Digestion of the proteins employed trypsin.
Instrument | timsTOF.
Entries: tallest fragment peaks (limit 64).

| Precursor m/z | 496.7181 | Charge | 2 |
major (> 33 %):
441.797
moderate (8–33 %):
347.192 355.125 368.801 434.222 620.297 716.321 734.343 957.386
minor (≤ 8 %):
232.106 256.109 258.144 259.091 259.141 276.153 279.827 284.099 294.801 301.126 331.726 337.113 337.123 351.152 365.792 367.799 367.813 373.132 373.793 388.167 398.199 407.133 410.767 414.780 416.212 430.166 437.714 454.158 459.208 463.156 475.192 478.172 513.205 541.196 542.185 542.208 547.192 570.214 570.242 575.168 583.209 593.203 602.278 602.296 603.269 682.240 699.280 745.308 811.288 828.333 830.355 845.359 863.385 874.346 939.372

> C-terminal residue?
K, that is, lysine.

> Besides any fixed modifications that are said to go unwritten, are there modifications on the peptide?
Negative.

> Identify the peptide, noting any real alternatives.
- EENGTWEK - very strong

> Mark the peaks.
y2 +EK = 276.153, y5 +GTW = 620.297, y6 +N = 734.343, y7 +E = 863.385, b2 +EE = 259.091, b3 +N = 373.132, y2-18 = 258.144, y5-18 = 602.296, y5-17 = 603.269, b3-18 = 355.125

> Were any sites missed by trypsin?
Zero missed sites.

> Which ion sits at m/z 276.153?
m/z 276.153 corresponds to y2, i.e. the last 2 residues (EK), charge 1+.

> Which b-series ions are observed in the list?
b2 and b3.